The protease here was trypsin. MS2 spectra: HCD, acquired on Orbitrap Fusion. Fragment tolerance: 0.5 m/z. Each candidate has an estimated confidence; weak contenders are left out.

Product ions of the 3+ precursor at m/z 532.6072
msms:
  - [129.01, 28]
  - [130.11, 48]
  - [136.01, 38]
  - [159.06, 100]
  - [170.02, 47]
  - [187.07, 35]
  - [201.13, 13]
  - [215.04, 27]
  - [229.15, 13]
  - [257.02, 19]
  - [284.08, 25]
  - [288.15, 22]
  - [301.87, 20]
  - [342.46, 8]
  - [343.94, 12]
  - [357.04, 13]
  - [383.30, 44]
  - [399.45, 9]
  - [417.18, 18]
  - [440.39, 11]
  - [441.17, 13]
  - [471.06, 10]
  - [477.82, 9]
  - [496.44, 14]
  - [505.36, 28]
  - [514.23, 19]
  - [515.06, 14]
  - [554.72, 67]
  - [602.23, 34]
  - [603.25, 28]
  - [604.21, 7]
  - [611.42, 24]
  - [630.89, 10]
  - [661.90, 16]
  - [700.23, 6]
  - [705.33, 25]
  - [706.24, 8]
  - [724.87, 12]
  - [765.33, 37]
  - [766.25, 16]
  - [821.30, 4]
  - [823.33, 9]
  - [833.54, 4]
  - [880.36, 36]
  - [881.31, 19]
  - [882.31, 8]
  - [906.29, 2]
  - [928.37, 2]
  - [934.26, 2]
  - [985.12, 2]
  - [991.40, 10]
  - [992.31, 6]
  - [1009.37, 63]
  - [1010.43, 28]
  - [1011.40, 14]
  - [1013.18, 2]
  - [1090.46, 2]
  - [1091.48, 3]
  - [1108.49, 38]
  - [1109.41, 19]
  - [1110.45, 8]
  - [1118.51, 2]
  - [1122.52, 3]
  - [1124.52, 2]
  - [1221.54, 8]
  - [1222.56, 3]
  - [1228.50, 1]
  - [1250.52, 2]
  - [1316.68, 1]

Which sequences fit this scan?
WSTLVEDYGKELR (prob. 99%)

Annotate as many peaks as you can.
136.01 Y immonium | 159.06 W immonium | 288.15 y2 | 301.87 y5 2+ | 357.04 b3-H2O | 383.30 y6 2+ | 417.18 y3 | 441.17 y7 2+ | 505.36 y8 2+ | 554.72 y9 2+ | 602.23 y5 | 611.42 y10 2+ | 661.90 y11 2+ | 705.33 y12 2+ | 765.33 y6 | 766.25 y6 isotope | 880.36 y7 | 881.31 y7 isotope | 991.40 y8-H2O | 992.31 y8-H2O isotope | 1009.37 y8 | 1010.43 y8 isotope | 1090.46 y9-H2O | 1091.48 y9-NH3 | 1108.49 y9 | 1109.41 y9 isotope | 1221.54 y10 | 1222.56 y10 isotope

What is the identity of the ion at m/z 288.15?
m/z 288.15, ion y2, the last 2 residues (LR), charge 1+.

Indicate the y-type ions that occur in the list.
y2, y3, y5, y6, y7, y8, y9, y10, y11 and y12.

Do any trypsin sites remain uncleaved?
missed=1; after K10.